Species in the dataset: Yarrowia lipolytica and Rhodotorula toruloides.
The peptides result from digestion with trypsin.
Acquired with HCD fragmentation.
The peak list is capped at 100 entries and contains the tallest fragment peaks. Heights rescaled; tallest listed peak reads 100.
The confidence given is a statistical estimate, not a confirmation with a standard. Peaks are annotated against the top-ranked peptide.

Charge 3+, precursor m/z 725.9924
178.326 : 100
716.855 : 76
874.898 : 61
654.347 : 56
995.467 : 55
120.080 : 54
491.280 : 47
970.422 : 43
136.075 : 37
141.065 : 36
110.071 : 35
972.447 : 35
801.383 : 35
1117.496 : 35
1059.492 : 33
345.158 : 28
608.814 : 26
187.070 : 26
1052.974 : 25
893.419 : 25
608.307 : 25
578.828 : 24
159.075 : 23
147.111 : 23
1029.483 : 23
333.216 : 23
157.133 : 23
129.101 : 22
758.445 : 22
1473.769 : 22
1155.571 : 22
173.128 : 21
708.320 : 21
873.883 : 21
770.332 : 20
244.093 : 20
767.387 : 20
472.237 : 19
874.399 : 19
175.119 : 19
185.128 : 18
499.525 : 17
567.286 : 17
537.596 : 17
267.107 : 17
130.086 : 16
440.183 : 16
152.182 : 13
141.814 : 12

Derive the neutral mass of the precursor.
Taking the proton mass 1.00728 off the m/z and then multiplying by 3 gives 2174.955 Da.

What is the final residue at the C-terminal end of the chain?
K = lysine.

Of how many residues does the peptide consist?
20 residues.

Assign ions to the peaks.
{"y1 +K": 147.11, "y3 +SV": 333.22, "y5 +GT": 491.28, "y6 +Y": 654.35, "y7 +M[+15.9949]": 801.38, "y9 +GN": 972.45, "y10 +S": 1059.49, "y16++": 893.42, "y18++ +GF": 995.47, "y19++ +D": 1052.97, "b2 +AD": 187.07, "b3 +G": 244.09, "b7": 770.33, "b9 +AE": 970.42, "b10 +F": 1117.50, "y1-H2O": 129.10, "y1-NH3": 130.09, "a2": 159.08, "internal EH": 267.11, "H immonium": 110.07, "F immonium": 120.08, "Y immonium": 136.08}

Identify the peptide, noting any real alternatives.
#1 ADGFIEHAEFSGNM[+15.9949]YGTSVK (prob. 99%)

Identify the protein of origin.
Guanylate kinase (Rt10032_c03g1342, A0A511KBH7, Rhodotorula toruloides), residues 71 to 90; it is shared, with other genes numbering 2.

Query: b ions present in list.
b2, b3, b7, b9 and b10.

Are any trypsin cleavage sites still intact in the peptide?
None were missed.

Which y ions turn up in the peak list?
y1, y3, y5, y6, y7, y9, y10, y16, y18 and y19.